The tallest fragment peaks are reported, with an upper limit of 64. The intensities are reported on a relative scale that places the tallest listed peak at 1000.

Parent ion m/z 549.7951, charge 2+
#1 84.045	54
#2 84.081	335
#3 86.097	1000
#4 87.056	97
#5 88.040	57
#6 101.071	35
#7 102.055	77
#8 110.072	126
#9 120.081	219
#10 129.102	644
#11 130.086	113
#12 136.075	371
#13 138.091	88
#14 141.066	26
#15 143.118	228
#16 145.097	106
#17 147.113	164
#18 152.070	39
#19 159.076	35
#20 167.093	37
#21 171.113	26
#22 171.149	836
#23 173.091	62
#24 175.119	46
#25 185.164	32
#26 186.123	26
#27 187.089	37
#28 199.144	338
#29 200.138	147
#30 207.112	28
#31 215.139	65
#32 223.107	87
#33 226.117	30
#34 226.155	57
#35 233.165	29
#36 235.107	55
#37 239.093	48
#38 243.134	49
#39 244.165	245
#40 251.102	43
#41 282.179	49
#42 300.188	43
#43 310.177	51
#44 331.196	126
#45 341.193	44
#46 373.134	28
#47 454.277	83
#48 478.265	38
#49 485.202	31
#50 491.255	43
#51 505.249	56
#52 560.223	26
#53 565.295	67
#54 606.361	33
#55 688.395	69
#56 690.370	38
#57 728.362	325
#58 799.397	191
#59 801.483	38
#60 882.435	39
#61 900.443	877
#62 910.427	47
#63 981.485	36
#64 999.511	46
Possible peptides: {"VVTAYSFSPK": "secure, 99%"}
Modifications: none | Calculated mass: 1097.5757 Da | Intensity explained: 65% | Cleavages seen: 9 of 9 | Protein: Tetratricopeptide repeat protein (SAMN05444388_109159, A0A1M5S7X6) | Organism: Flavobacterium johnsoniae | Precursor neutral mass: 1097.576 Da | Order taken from the database: none
Assignments:
| m/z | ion |
|---|---|
| 900.443 | y8 |
| 171.149 | a2 |
| 129.102 | y1-H2O |
| 136.075 | immonium Y |
| 199.144 | b2 |
| 84.081 | immonium K-NH3 |
| 728.362 | y6 |
| 244.165 | y2 |
| 120.081 | immonium F |
| 799.397 | y7 |
| 147.113 | y1 |
| 331.196 | y3 |
| 130.086 | y1-NH3 |
| 145.097 | int. TA-CO |
| 223.107 | int. YS-CO |
| 565.295 | y5 |
| 173.091 | int. TA |
| 226.155 | y2-H2O |
| 235.107 | int. AY |
| 282.179 | b3-H2O |
| 999.511 | y9 |
| 251.102 | int. YS |
| 300.188 | b3 |
| 491.255 | y9-H2O++ |
| 882.435 | y8-H2O |
| 478.265 | y4 |
| 485.202 | int. YSFS |
| 207.112 | int. AY-CO |

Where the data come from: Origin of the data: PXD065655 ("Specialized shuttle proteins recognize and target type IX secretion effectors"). The sample was prepared from Flavobacterium johnsoniae. Sample conditions: strain: CJ1827 (streptomycin-resistant derivative of ATCC 17061); material: cell lysate; medium: Casitone Yeast Extract (CYE); extract: anti-GFP co-immunoprecipitation after DSSO cross-linking. Digestion enzyme: trypsin. Run on Q Exactive Plus. Fragment peaks have been charge-reduced to 1+ wherever their charge could be determined.